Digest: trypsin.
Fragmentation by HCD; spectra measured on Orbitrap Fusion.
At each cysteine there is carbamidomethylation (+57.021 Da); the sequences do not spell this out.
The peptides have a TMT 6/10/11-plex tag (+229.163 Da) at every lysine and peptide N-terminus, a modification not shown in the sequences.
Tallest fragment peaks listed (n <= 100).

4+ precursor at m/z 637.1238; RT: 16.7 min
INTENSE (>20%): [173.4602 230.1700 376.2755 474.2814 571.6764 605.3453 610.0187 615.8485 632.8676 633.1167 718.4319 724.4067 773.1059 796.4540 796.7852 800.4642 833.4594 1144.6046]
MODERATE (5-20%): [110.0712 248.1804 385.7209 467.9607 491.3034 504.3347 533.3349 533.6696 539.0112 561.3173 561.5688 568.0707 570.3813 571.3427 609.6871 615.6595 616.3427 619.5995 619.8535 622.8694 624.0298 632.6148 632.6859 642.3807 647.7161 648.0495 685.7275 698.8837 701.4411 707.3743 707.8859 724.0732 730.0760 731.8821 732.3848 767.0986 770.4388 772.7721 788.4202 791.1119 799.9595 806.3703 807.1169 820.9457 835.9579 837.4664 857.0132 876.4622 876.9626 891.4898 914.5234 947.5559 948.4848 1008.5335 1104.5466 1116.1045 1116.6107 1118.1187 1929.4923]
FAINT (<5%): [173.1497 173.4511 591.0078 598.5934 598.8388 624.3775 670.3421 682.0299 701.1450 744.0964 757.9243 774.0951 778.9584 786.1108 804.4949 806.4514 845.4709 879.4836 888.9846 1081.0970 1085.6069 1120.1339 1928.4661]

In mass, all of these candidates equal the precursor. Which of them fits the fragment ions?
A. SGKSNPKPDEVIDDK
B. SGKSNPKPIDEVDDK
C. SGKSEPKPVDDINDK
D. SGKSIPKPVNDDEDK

(C)

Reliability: 99%
Fragment assignments: {"610.0187": "b11^3", "571.6764": "b10^3", "632.8676": "precursor-NH3^4", "230.1700": "tag ion", "833.4594": "y5", "376.2755": "y1", "718.4319": "y4", "633.1167": "precursor-NH3^4 M+1", "800.4642": "y10^2 M+1", "474.2814": "b5^2", "605.3453": "y3", "1144.6046": "y8", "799.9595": "y10^2", "632.6148": "precursor-H2O^4", "648.0495": "b12^3 M+1", "467.9607": "b7^3", "948.4848": "y6", "914.5234": "b11^2", "533.6696": "b9^3 M+1", "724.0732": "b14^3", "491.3034": "y2", "647.7161": "b12^3", "533.3349": "b9^3", "685.7275": "b13^3", "857.0132": "b10^2", "701.4411": "b7^2", "947.5559": "b5", "1085.6069": "b14^2"}